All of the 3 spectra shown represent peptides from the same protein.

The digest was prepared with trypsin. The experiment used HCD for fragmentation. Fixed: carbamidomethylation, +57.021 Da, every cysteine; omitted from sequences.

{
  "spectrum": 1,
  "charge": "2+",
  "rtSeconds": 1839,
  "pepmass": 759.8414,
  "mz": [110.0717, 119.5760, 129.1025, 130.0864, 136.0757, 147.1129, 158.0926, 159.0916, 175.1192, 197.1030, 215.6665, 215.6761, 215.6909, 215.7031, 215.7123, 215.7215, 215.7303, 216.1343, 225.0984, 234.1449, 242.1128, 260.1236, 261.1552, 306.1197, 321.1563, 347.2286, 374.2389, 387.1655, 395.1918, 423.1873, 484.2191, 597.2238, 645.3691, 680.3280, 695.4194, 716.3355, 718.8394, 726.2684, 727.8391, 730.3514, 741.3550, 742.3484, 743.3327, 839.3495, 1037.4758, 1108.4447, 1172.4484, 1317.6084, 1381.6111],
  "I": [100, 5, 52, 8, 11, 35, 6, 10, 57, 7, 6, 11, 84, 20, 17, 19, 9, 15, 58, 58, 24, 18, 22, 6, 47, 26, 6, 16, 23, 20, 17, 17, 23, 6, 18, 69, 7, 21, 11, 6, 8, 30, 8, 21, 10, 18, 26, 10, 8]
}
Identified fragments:
147.1129,y1 +K
234.1449,y2 +S
347.2286,y3 +I
680.3280,y6 +M[Oxidation]AD
1037.4758,y9 +DEL
1381.6111,y12 +SEQ
225.0984,b2 +HS
597.2238,b5 +EQD
726.2684,b6 +E
839.3495,b7 +L
1172.4484,b10 +M[Oxidation]AD
129.1025,y1-H2O
130.0864,y1-NH3
216.1343,y2-H2O
1317.6084,y12-CH4SO
197.1030,a2
727.8391,p-CH4SO^2
110.0717,imm. H
Hits:
* HSEQDELM[Oxidation]ADISK [very strong]

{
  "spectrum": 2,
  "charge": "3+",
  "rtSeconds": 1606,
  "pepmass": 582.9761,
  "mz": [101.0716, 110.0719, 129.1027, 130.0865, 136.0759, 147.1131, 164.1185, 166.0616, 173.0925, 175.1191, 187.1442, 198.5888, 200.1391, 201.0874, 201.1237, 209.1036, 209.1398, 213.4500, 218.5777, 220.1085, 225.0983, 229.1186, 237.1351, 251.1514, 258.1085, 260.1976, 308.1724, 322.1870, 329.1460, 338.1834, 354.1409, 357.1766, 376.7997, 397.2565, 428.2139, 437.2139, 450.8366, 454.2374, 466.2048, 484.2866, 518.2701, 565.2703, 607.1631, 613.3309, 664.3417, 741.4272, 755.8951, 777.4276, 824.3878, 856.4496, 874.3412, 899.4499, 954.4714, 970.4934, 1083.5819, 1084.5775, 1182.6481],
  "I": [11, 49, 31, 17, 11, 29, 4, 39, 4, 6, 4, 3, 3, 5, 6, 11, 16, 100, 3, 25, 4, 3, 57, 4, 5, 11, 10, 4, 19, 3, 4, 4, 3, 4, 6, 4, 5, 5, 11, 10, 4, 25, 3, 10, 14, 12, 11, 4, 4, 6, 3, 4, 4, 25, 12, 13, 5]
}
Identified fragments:
147.1131,y1 +K
260.1976,y2 +I
397.2565,y3 +H
484.2866,y4 +S
613.3309,y5 +E
741.4272,y6 +K
856.4496,y7 +D
970.4934,y8 +N
1083.5819,y9 +L
1182.6481,y10 +V
755.8951,y13^2 +AEQ
237.1351,b2 +VH
308.1724,b3 +A
437.2139,b4 +E
565.2703,b5 +Q
664.3417,b6 +V
777.4276,b7 +L
129.1027,y1-H2O
130.0865,y1-NH3
209.1398,a2
173.0925,internal AE-CO
201.0874,internal AE
209.1036,internal HA
225.0983,internal SH
251.1514,internal HI
258.1085,internal EQ
329.1460,internal AEQ
338.1834,internal SHI
354.1409,internal ESH
357.1766,internal EQV
428.2139,internal AEQV
466.2048,internal HAEQ
101.0716,imm. Q
110.0719,imm. H
1084.5775,y9 iso1
Hits:
* VHAEQVLNDKESHIK [very strong]

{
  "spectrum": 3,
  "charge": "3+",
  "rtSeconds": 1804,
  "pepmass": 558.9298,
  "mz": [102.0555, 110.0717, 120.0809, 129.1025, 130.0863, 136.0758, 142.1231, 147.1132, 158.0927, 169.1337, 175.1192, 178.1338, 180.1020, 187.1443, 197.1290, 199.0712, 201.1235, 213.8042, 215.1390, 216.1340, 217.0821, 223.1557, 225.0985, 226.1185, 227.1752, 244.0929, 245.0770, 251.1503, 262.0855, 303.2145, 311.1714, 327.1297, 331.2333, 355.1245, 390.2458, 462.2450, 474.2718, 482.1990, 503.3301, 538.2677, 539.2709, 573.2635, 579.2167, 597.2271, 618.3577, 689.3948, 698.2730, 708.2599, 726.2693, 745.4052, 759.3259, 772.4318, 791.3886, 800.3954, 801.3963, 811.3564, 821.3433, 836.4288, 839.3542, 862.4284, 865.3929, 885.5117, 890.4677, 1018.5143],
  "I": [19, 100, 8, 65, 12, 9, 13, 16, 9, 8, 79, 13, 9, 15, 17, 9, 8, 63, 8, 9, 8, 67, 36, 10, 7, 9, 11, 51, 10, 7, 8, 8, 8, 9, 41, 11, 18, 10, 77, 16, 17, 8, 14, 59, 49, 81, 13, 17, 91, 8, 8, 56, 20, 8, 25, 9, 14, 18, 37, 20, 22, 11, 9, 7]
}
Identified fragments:
175.1192,y1 +R
303.2145,y2 +K
390.2458,y3 +S
503.3301,y4 +I
618.3577,y5 +D
689.3948,y6 +A
836.4288,y7 +M[Oxidation]
225.0985,b2 +HS
482.1990,b4 +EQ
597.2271,b5 +D
726.2693,b6 +E
839.3542,b7 +L
158.0927,y1-NH3
772.4318,y7-CH4SO
885.5117,y8-CH4SO
579.2167,b5-H2O
708.2599,b6-H2O
355.1245,b6-NH3^2
821.3433,b7-H2O
698.2730,a6
811.3564,a7
199.0712,internal SE-H2O
201.1235,internal IS
216.1340,internal SK
217.0821,internal SE
244.0929,internal QD
245.0770,internal DE
102.0555,imm. E
110.0717,imm. H
Hits:
* HSEQDELM[Oxidation]ADISKR [very strong]

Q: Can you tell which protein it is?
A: Melanoma inhibitory activity protein 2 (MIA2, Q96PC5, Homo sapiens).

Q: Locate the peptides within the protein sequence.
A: HSEQDELMADISK (767-779), HSEQDELMADISKR (767-780), VHAEQVLNDKESHIK (859-873).

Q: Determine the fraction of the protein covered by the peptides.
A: Of 1412 residues, they cover 29 (2%).